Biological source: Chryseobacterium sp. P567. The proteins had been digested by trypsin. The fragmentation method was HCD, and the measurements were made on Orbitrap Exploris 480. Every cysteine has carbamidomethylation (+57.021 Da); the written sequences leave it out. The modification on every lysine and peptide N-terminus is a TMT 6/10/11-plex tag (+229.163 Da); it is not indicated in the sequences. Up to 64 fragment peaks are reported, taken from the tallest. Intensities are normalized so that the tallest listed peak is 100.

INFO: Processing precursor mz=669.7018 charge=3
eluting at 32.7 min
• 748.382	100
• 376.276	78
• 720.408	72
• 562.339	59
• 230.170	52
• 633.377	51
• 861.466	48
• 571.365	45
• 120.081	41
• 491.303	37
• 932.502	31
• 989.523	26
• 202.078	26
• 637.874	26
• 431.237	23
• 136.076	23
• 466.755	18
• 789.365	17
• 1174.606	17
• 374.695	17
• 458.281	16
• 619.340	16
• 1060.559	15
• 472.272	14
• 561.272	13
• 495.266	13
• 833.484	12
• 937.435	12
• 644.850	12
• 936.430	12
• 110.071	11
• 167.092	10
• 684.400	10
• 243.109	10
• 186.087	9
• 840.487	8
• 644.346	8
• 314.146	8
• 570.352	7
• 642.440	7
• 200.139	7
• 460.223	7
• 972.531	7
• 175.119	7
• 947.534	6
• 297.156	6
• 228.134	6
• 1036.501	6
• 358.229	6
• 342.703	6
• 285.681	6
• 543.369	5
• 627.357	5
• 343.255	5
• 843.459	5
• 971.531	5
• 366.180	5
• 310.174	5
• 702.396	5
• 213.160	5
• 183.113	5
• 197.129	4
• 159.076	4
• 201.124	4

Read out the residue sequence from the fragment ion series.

Since the precursor at m/z 669.7018 has charge 3+, its neutral mass is 2006.084 Da.

y ladder from the C-terminus, baseline water + proton = 19.018:
y1 376.276: +357.258 = K(+229.16)
y2 491.303: +115.027 = D
y3 562.339: +71.036 = A
y4 633.377: +71.038 = A
y5 720.408: +87.031 = S
y6 833.484: +113.076 = L/I
y7 947.534: +114.050 = N
Remainder from the last y ion to MH+: 1059.56 = a gap of unknown composition

The b ladder begins at 1.007 (a proton) and is read from the N-terminus:
b1 358.229: +357.222 = Q with the terminal +229.16
b2 472.272: +114.043 = N
b3 619.340: +147.068 = F
b4 748.382: +129.042 = E
b5 861.466: +113.084 = L/I
b6 932.502: +71.036 = A
b7 989.523: +57.021 = G
b8 1060.559: +71.036 = A
b9 1174.606: +114.047 = N

Peptide match QNFEIAGANLSAADK; calc. mass 2006.084 Da. Caveat: nothing in these steps tells L from I.

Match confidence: 99%
Matched peaks: y1 (376.276) | y2 (491.303) | y3 (562.339) | y4 (633.377) | y5 (720.408) | y6 (833.484) | y7 (947.534) | b1 (358.229) | b2 (472.272) | b3 (619.340) | b4 (748.382) | b5 (861.466) | b6 (932.502) | b7 (989.523) | b8 (1060.559) | b9 (1174.606) | y5-H2O (702.396) | b5-H2O (843.459) | internal SA (159.076) | internal LS-H2O (183.113) | internal AN (186.087) | internal NL-CO (200.139) | internal LS (201.124) | internal NL (228.134) | internal GAN (243.109) | internal AGAN (314.146) | imm(F) (120.081) | whole tag (230.170)